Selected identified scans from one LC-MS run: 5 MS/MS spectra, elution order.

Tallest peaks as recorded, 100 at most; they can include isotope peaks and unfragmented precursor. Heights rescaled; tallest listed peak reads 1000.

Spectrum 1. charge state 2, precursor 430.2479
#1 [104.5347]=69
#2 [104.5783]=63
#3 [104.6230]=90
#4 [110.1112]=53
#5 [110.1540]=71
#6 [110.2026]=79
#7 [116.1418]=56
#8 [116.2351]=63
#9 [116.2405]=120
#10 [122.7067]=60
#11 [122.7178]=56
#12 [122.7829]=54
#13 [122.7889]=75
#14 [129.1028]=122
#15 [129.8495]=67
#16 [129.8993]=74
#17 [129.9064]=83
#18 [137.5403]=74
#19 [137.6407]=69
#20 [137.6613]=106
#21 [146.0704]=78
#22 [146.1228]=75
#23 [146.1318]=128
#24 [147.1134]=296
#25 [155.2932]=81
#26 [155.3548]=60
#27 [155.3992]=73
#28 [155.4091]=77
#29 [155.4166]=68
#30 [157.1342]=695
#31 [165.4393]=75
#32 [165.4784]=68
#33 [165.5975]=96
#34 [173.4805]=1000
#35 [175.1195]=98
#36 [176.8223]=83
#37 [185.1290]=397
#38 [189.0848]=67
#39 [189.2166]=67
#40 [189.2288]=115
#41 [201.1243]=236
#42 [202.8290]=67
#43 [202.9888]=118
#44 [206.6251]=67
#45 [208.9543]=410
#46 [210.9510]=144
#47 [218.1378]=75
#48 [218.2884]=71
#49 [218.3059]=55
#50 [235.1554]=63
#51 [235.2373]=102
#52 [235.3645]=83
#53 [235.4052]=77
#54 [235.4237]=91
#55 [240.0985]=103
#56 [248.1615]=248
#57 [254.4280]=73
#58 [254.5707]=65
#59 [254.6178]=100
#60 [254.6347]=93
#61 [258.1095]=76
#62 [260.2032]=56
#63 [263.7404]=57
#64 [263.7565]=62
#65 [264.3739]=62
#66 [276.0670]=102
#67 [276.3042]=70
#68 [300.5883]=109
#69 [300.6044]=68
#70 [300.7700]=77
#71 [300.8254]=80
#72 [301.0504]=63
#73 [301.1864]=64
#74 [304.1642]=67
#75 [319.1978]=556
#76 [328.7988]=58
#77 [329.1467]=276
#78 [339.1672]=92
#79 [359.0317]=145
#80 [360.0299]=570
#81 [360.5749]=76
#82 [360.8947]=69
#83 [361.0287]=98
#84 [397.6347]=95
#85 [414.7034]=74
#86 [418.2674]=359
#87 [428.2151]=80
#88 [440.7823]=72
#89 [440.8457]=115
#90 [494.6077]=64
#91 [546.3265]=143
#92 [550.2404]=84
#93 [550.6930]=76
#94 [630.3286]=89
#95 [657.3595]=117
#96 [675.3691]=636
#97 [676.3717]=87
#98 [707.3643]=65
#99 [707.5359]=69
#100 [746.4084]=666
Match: LAEQVATK - 99%
Annotation:
y1-H2O: 129.10
y1: 147.11
a2: 157.13
b2: 185.13
y4-NH3^2+: 201.12
y2: 248.16
y3-H2O: 301.19
y3: 319.20
internal AEQ: 329.15
y4: 418.27
internal AEQV: 428.22
y5: 546.33
y6-H2O: 657.36
y6: 675.37
y6 M+1: 676.37
y7: 746.41

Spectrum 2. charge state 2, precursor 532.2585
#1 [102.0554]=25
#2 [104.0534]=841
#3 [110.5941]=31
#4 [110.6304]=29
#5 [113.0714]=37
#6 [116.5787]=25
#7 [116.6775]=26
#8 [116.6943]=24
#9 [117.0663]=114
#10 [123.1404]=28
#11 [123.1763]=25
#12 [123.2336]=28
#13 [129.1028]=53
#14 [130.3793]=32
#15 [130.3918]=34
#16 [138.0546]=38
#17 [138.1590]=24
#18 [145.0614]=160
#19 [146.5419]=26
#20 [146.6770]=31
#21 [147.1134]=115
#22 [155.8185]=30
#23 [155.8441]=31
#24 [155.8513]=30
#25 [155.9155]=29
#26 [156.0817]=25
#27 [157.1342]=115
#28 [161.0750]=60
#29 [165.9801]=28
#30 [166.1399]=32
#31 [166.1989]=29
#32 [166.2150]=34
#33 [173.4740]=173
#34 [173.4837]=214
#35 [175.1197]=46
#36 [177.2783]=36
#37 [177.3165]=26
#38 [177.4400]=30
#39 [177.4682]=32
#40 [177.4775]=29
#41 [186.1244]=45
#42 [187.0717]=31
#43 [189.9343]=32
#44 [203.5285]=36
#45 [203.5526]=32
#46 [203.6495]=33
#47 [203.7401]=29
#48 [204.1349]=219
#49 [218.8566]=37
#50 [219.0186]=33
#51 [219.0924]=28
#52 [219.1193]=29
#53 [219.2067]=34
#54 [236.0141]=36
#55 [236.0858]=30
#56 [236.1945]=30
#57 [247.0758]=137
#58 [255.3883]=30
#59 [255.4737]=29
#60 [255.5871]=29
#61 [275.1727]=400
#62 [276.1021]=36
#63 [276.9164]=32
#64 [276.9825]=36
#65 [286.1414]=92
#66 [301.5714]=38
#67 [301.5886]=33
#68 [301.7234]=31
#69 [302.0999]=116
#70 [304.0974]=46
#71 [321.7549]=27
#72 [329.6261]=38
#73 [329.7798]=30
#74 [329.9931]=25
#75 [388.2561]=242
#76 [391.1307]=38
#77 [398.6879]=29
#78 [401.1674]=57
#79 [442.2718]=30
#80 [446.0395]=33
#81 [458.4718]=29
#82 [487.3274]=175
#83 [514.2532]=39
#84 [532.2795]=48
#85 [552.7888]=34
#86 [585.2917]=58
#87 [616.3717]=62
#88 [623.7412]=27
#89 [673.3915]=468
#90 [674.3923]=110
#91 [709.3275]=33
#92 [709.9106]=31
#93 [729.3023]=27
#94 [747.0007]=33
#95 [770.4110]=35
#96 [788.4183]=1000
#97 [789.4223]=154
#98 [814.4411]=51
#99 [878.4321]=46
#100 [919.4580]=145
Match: SGMDGEVLAGK - 99%
Annotation:
immonium E: 102.06
immonium M: 104.05
a2: 117.07
y1-H2O: 129.10
b2: 145.06
y1: 147.11
y2-H2O: 186.12
internal GE: 187.07
y2: 204.13
internal MD: 247.08
y3: 275.17
b3: 276.10
internal GEV: 286.14
internal DGE: 302.10
internal GMD: 304.10
y4: 388.26
b4: 391.13
internal DGEV: 401.17
y5: 487.33
y6: 616.37
y7: 673.39
y7 M+1: 674.39
y8-H2O: 770.41
y8: 788.42
y8 M+1: 789.42
y9: 919.46

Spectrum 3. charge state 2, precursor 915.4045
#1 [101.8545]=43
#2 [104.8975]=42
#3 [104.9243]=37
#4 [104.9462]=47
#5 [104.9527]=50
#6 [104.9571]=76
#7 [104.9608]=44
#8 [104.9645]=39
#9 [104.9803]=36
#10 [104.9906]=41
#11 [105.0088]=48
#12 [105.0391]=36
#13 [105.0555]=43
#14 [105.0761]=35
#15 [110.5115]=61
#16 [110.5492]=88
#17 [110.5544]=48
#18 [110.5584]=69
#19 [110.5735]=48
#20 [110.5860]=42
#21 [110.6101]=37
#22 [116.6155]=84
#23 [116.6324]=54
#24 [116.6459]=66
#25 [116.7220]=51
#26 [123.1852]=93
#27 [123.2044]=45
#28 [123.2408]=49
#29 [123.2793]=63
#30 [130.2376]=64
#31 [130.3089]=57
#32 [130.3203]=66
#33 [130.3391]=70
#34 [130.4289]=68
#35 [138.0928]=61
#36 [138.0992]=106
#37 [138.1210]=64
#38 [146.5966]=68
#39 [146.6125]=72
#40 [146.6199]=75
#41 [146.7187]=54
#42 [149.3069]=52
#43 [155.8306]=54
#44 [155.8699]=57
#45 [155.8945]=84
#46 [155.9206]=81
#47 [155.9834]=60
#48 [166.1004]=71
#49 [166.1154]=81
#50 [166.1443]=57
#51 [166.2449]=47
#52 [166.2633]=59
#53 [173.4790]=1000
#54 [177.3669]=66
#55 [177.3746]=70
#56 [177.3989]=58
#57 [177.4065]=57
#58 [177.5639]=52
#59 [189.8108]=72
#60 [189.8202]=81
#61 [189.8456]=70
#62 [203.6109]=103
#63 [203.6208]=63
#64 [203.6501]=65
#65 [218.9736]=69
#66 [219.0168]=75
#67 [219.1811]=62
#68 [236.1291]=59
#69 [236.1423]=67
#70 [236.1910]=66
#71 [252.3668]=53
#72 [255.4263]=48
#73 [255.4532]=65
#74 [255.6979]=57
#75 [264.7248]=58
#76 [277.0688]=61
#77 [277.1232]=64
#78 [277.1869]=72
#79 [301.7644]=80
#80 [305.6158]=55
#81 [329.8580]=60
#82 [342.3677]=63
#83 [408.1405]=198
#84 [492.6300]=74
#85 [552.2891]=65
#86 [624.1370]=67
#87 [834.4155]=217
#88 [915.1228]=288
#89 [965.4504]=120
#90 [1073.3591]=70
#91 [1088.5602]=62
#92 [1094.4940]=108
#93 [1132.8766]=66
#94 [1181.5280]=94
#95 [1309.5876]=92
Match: YEDIQSEMPEQYAAR - 90%
Annotation:
b3: 408.14
y7: 834.42
y8: 965.45
y9: 1094.49
y10: 1181.53
y11: 1309.59

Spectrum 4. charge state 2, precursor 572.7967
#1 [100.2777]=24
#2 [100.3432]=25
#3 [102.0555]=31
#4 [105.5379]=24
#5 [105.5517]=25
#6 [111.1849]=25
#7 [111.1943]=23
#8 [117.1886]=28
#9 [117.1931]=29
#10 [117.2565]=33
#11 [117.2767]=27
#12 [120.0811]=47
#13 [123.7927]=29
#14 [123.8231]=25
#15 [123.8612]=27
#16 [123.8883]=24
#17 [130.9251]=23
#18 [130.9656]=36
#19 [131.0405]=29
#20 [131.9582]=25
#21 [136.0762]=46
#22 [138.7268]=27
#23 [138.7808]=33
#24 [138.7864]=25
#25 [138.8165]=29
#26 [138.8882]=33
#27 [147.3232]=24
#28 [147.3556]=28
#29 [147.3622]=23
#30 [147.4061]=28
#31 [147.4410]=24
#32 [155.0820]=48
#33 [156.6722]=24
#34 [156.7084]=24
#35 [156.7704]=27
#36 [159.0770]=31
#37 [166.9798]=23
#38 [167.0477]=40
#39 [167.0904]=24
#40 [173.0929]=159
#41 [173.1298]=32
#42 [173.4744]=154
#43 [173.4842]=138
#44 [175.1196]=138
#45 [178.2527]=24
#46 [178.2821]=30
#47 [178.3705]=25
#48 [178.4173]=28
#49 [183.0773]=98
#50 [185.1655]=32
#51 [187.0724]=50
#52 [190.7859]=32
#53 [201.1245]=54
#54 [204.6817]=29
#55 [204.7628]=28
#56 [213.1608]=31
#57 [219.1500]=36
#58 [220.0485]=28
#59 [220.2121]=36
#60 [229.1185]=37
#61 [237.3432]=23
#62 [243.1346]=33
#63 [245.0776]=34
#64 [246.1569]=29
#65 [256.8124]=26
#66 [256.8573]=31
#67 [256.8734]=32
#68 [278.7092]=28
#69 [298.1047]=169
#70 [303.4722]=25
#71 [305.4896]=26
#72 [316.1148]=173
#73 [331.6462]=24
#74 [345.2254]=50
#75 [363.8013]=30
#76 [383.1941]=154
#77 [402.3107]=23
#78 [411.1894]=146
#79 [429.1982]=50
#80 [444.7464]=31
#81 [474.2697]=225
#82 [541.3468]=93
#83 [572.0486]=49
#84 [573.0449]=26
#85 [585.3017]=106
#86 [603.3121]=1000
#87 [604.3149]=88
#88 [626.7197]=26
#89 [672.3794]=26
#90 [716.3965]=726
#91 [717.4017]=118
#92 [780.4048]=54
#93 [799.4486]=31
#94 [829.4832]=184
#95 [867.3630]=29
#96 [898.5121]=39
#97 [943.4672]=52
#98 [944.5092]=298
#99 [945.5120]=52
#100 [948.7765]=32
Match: EADLIEEVAR - 99%
Annotation:
a1: 102.06
internal AD-CO: 159.08
a2: 173.09
y1: 175.12
b2-H2O: 183.08
internal AD: 187.07
internal DL-CO: 201.12
internal DL: 229.12
internal IE: 243.13
y2: 246.16
b3-H2O: 298.10
b3: 316.11
y3: 345.23
b4-H2O: 411.19
b4: 429.20
y4: 474.27
y5-H2O: 585.30
y5: 603.31
y5 M+1: 604.31
y6: 716.40
y6 M+1: 717.40
y7: 829.48
y8: 944.51
y8 M+1: 945.51

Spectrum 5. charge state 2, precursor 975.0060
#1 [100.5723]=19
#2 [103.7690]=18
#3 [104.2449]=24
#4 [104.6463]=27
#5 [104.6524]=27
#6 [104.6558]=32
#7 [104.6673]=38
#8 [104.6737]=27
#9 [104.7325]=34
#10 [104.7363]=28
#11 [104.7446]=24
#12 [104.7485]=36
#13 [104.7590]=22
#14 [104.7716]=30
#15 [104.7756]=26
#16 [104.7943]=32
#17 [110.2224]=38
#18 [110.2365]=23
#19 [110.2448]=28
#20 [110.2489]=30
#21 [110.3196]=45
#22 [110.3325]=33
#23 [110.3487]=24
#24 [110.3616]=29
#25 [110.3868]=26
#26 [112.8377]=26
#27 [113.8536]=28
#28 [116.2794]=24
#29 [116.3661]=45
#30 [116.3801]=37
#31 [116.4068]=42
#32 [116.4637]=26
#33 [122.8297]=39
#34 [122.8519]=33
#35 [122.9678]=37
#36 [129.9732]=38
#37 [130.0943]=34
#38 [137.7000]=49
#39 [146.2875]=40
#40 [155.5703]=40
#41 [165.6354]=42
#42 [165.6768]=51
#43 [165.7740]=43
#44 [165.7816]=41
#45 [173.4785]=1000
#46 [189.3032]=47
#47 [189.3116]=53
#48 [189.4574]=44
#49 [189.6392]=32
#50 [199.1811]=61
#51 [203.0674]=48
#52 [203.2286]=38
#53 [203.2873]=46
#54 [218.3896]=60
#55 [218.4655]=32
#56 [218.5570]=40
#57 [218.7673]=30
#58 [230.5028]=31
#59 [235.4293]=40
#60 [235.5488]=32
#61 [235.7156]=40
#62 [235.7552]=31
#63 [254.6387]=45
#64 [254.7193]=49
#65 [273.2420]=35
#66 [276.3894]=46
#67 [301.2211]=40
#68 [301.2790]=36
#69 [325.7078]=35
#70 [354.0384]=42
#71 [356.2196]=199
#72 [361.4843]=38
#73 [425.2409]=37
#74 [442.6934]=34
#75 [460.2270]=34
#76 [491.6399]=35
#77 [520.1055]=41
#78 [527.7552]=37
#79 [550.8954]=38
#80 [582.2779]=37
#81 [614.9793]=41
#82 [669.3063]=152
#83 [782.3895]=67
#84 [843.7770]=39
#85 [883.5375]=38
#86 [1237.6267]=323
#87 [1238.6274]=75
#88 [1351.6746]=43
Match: LLEIENPSSAIIFC[+57.0215]NTK - 90%
Annotation:
a2: 199.18
b3: 356.22
y5: 669.31
y6: 782.39
y11: 1237.63
y11 M+1: 1238.63
y12: 1351.67

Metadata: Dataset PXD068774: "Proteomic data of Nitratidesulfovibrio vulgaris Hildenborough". The sample under study is from Nitratidesulfovibrio vulgaris str. Hildenborough. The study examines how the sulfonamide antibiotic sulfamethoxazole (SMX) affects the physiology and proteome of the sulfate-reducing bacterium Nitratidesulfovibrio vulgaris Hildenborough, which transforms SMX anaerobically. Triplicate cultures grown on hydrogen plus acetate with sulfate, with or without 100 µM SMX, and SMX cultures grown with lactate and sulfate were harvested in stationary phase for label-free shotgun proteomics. Recorded for this sample: strain: Hildenborough DSM 644; material: whole cell pellet; treatment: no sulfamethoxazole; dose: 0 µM; medium: hydrogen, acetate, sulfate; time: day 31, late stationary phase; extract: tryptic digest of crude extract. Proteolytic enzyme: trypsin. Data were collected with HCD fragmentation on Orbitrap Fusion.